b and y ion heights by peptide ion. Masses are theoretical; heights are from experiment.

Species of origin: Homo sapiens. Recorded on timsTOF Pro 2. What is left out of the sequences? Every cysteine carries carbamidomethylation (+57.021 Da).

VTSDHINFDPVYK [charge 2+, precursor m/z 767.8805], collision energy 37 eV
310.176 58 y2
506.297 100 y4
540.241 62 b5
653.325 60 b6
767.368 85 b7
768.393 38 y6
882.436 22 y7
995.520 29 y8
1029.464 39 b9
1225.585 13 b11
1334.638 34 y11
1388.648 22 b12

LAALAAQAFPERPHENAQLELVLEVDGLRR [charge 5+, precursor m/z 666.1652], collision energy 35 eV
256.166 16 b3
358.214 15 y6++
369.250 100 b4
501.326 51 y4
528.812 65 y9++
585.354 37 y10++
996.037 18 y17++
1044.563 100 y18++

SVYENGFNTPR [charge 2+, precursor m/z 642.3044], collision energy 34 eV
272.172 14 y2
350.171 70 b3
373.219 30 y3
479.214 45 b4
487.262 12 y4
634.331 13 y5
650.278 31 b6
691.352 69 y6
805.395 100 y7
934.438 73 y8
1097.501 86 y9
1109.490 26 b10

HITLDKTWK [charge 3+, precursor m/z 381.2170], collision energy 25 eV
251.150 57 b2
333.192 72 y2
352.198 100 b3
434.240 19 y3
465.282 46 b4
562.335 34 y4
580.309 54 b5
708.404 14 b6
809.452 35 b7
891.493 15 y7

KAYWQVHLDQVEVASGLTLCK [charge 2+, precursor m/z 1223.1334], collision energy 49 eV
521.275 43 y4
776.409 22 b6
913.468 59 b7
1304.688 100 y12
1419.715 47 y13
1669.858 53 y15

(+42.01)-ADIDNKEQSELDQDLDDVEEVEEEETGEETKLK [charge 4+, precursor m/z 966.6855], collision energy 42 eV
260.197 100 y2
342.166 87 b3
457.193 88 b4
478.720 79 b8++
522.236 29 b9++
618.382 54 y5
699.331 13 b6
760.870 44 y13++
825.391 62 y14++
828.373 54 b7
889.913 62 y15++
939.447 32 y16++
956.432 29 b8
996.960 58 y17++
1034.536 73 y9
1054.474 60 y18++
1111.016 14 y19++
1163.579 13 y10
1168.529 31 y20++
1172.501 62 b20++
1172.507 60 b10
1232.558 36 y21++
1286.557 73 b22++
1290.072 62 y22++
1346.614 90 y23++
1421.664 33 y12
1520.733 13 y13
1528.676 53 b13

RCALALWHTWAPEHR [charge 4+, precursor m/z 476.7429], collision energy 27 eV
312.178 100 y2
388.176 60 b3
441.220 62 y3
501.260 15 b4
504.763 38 b8++
538.273 49 y4
609.310 65 y5
795.390 17 y6
871.461 20 b7

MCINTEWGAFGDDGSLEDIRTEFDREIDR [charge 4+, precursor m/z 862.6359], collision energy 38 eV
292.078 100 b2
344.690 85 y5++
405.162 47 b3
475.738 41 y7++
519.205 11 b4
620.253 45 b5
688.374 11 y5
725.376 32 y11++
749.296 11 b6
782.889 44 y12++
935.375 53 b7
950.469 11 y7
975.979 12 y16++
1033.493 37 y17++
1063.434 48 b9
1193.051 87 y20++
1257.081 38 y22++
1350.120 11 y23++
1414.642 14 y24++

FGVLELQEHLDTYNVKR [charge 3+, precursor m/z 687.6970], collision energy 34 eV
304.166 54 b3
417.250 9 b4
516.325 9 y4
546.292 17 b5
573.307 91 y9++
637.828 30 y10++
659.376 9 b6
679.389 20 y5
701.857 24 y11++
758.399 9 y12++
780.436 21 y6
822.921 100 y13++
879.463 63 y14++
879.938 61 b15++
895.463 26 y7
957.508 30 y16++
1008.547 50 y8
1145.606 9 y9
1274.649 41 y10
1402.707 25 y11